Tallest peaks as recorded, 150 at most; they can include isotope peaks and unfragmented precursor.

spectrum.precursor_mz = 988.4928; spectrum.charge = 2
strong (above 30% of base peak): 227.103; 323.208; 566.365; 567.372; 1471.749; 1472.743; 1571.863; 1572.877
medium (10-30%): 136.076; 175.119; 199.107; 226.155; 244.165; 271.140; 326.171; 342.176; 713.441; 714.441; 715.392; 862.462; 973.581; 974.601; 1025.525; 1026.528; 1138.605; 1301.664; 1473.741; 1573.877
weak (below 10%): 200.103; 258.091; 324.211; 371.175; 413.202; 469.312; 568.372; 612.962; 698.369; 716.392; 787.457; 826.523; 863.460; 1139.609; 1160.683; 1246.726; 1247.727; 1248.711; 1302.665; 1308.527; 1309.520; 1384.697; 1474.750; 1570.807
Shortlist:
* AAQAVSM[+15.9949]YLYFPC[+57.0215]GIIR [99%]
Mods: oxidation on M7 and carbamidomethylation on C13
Elemental formula: C90H138N22O24S2
Error: +0.7 ppm
Explained intensity: 38%
Stretches of unproven order: A1-Q3, V5-M7, P12-I16
Labelled peaks: 175.119: y1 | 715.392: y6 | 862.462: y7 | 1025.525: y8 | 1138.605: y9 | 1301.664: y10 | 271.140: b3 | 342.176: b4 | 698.369: y6-17 | 1471.749: y12-64 | 1570.807: y13-64 | 136.076: immonium Y | 716.392: y6 M+1 | 863.460: y7 M+1 | 1026.528: y8 M+1 | 1139.609: y9 M+1 | 1302.665: y10 M+1 | 1472.743: y12-64 M+1 | 1473.741: y12-64 M+2 | 1474.750: y12-64 M+3

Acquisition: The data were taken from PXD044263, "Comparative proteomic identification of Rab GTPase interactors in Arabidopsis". Sampled organism(s): Arabidopsis thaliana. The protein sample was treated with trypsin for digestion. The instrument was Q Exactive.